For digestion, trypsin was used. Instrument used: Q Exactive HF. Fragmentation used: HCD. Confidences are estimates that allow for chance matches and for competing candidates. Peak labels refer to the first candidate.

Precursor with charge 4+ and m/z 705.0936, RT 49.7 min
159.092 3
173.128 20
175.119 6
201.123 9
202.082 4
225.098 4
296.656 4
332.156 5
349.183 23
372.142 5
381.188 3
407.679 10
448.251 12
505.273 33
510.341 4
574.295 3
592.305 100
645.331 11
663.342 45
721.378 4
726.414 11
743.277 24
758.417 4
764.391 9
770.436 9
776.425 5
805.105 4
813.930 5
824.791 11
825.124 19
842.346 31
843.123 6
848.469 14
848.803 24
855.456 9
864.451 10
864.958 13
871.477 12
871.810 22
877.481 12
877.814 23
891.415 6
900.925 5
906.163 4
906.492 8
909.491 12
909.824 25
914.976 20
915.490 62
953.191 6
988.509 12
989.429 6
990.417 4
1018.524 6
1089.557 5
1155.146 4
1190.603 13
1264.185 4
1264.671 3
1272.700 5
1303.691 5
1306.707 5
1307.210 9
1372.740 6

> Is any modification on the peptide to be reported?
Modified: yes (carbamidomethylation on C6).

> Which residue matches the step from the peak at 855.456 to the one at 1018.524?
Observed 163.068, residue mass 163.063, matched to tyrosine (Y).

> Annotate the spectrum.
372.14 [b7++]; 381.19 [b4]; 510.34 [y4]; 726.41 [y6]; 743.28 [b7]; 764.39 [y13++]; 813.93 [y14++]; 842.35 [b8]; 855.46 [y7]; 864.45 [y15++]; 864.96 [y15++ 13C]; 891.42 [b17-H2O++]; 914.98 [y16++]; 988.51 [y17++]; 1018.52 [y8]; 1089.56 [y9]; 1190.60 [y10]; 1303.69 [y11]

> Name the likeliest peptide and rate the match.
#1 AATHSC[Carbamidomethyl]DVFTTVSHITAYESEHLLK (confidence 99%)

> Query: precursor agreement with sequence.
The theoretical m/z is 705.0933, which gives an error of +0.5 ppm.

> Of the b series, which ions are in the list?
b4, b7 and b8.